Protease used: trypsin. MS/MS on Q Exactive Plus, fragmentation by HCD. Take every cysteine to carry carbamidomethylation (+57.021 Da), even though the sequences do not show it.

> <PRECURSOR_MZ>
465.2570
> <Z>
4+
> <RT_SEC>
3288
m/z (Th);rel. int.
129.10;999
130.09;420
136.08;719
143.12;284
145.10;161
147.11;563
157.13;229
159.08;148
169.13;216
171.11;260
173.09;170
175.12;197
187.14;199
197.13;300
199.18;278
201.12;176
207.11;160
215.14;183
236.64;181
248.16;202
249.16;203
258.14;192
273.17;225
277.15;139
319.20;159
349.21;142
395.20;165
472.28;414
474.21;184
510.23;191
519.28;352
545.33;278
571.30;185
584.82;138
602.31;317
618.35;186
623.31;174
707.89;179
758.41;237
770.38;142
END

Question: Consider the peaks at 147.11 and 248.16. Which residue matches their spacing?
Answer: The gap amounts to 101.05; the matching residue is threonine (T) at residue mass 101.05.

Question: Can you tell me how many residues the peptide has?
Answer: Peptide length = 18 residues.

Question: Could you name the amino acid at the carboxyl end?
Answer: K (lysine).

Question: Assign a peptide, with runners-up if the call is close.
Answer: LGATTYIRHGAVVAEATK
Certainty: 90%

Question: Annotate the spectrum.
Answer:
- y1-H2O, 129.10
- imm Y, 136.08
- y1, 147.11
- y1-NH3, 130.09
- y5, 519.28
- a2, 143.12
- b2, 171.11
- y14²⁺, 758.41
- y2, 248.16
- y6, 618.35
- b11²⁺, 571.30
- y13²⁺, 707.89
- y3, 319.20